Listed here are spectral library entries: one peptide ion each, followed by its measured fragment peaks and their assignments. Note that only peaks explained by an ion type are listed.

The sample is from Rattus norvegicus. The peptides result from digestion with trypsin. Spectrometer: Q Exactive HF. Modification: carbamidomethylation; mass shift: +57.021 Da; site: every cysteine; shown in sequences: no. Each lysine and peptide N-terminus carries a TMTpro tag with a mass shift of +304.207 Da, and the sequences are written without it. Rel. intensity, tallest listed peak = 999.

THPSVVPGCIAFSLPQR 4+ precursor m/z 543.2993
925.543 / 999 [b_6]
747.415 / 877 [y_6]
1239.648 / 698 [b_9]
600.346 / 624 [y_5]
400.230 / 558 [y_3]
120.081 / 523 [immonium F]
818.452 / 469 [y_7]
383.204 / 269 [y_3-17]
1079.617 / 262 [b_8]
1211.653 / 245 [a_9]
175.119 / 200 [y_1]
1352.732 / 181 [b_10]
110.071 / 180 [immonium H]
513.315 / 163 [y_4]
826.474 / 156 [b_5]
315.112 / 155 [PGC internal]
897.548 / 147 [a_6]
1423.769 / 145 [b_11]
226.119 / 99 [PQ internal]
1324.738 / 89 [a_10]
200.619 / 68 [y_3^2+]
931.536 / 50 [y_8]
729.401 / 44 [y_6-18]
286.151 / 44 [y_2-17]
155.082 / 41 [PG internal]
800.439 / 37 [y_7-18]
907.532 / 35 [b_6-18]
303.178 / 35 [y_2]
305.214 / 35 [intact tag]
1221.626 / 32 [b_9-18]
Match confidence: almost certain, 99%

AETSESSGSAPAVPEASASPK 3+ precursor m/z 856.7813
1090.606 / 999 [y_8]
548.372 / 872 [y_2]
1211.571 / 547 [b_10]
822.416 / 355 [b_5]
635.404 / 349 [y_3]
1140.533 / 336 [b_9]
1193.560 / 335 [b_10-18]
169.097 / 295 [AP internal]
1122.523 / 267 [b_9-18]
909.448 / 234 [b_6]
1379.661 / 199 [b_12]
793.474 / 190 [y_5]
1478.729 / 177 [b_13]
864.510 / 143 [y_6]
978.469 / 137 [b_7-18]
706.442 / 134 [y_4]
1035.491 / 132 [b_8-18]
891.437 / 124 [b_6-18]
298.140 / 124 [PEA internal]
1072.595 / 124 [y_8-18]
227.102 / 121 [PE internal]
451.320 / 109 [y_1]
606.341 / 109 [b_3]
693.374 / 107 [b_4]
141.102 / 105 [AP-28 internal]
268.165 / 103 [PAV internal]
1053.501 / 100 [b_8]
804.405 / 98 [b_5-18]
996.481 / 89 [b_7]
1357.765 / 83 [y_11]
1183.575 / 83 [a_10]
1308.624 / 81 [b_11]
1361.650 / 72 [b_12-18]
505.294 / 69 [b_2]
1112.539 / 65 [a_9]
1450.735 / 63 [a_13]
543.242 / 61 [PEASAS internal]
675.363 / 56 [b_4-18]
1290.613 / 52 [b_11-18]
199.108 / 48 [PE-28 internal]
385.172 / 48 [PEAS internal]
1189.675 / 42 [y_9]
993.553 / 41 [y_7]
376.251 / 41 [b_1]
240.134 / 36 [APA internal]
456.208 / 29 [PEASA internal]
305.214 / 27 [intact tag]
1460.718 / 26 [b_13-18]
Match confidence: almost certain, 99%

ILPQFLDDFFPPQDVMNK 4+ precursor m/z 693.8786
120.081 / 999 [immonium F]
531.383 / 860 [b_2]
1232.663 / 719 [y_8]
756.494 / 708 [b_4]
451.320 / 509 [y_1]
418.299 / 427 [b_1]
438.198 / 333 [PPQD internal]
903.563 / 324 [b_5]
565.363 / 311 [y_2]
696.403 / 267 [y_3]
1135.611 / 167 [y_7]
305.214 / 147 [intact tag]
341.147 / 113 [PQD internal]
537.267 / 91 [PPQDV internal]
910.499 / 86 [y_5]
1246.703 / 82 [b_8]
323.173 / 73 [PPQ internal]
795.473 / 72 [y_4]
716.325 / 66 [PQFLDD internal]
Match confidence: almost certain, 99%

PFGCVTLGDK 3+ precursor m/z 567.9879
623.368 / 999 [y_3]
606.357 / 791 [b_3]
718.442 / 769 [y_4-18]
451.320 / 578 [y_1]
549.336 / 523 [b_2]
305.215 / 292 [intact tag]
566.347 / 225 [y_2]
120.081 / 211 [immonium F]
766.388 / 194 [b_4]
521.343 / 126 [a_2]
837.501 / 121 [y_5]
736.453 / 71 [y_4]
738.393 / 58 [a_4]
Match confidence: almost certain, 99%

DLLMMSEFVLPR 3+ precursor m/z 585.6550
646.409 / 999 [b_3]
777.450 / 651 [b_4]
847.467 / 527 [y_7]
533.325 / 488 [b_2]
631.392 / 436 [y_5]
978.508 / 289 [y_8]
420.241 / 236 [b_1]
120.081 / 228 [immonium F]
484.324 / 226 [y_4]
760.436 / 214 [y_6]
272.172 / 184 [y_2]
385.256 / 161 [y_3]
255.145 / 154 [y_2-17]
618.415 / 100 [a_3]
1109.548 / 86 [y_9]
175.119 / 86 [y_1]
908.490 / 76 [b_5]
217.082 / 55 [SE internal]
749.455 / 53 [a_4]
364.150 / 52 [SEF internal]
505.330 / 52 [a_2]
1124.565 / 48 [b_7]
977.512 / 48 [b_6-18]
960.497 / 42 [y_8-18]
368.229 / 37 [y_3-17]
829.456 / 37 [y_7-18]
742.425 / 36 [y_6-18]
219.149 / 34 [FV-28 internal]
201.069 / 33 [MS-18 internal]
189.087 / 32 [SE-28 internal]
463.219 / 26 [SEFV internal]
995.524 / 26 [b_6]
1106.555 / 25 [b_7-18]
330.112 / 24 [MSE-18 internal]
247.144 / 24 [FV internal]
235.093 / 23 [MM-28 internal]
219.080 / 22 [MS internal]
199.071 / 22 [SE-18 internal]
1091.537 / 20 [y_9-18]
305.214 / 19 [intact tag]
191.085 / 18 [MS-28 internal]
277.118 / 18 [EF internal]
158.092 / 17 [y_1-17]
263.088 / 15 [MM internal]
348.122 / 14 [MSE internal]
Match confidence: almost certain, 99%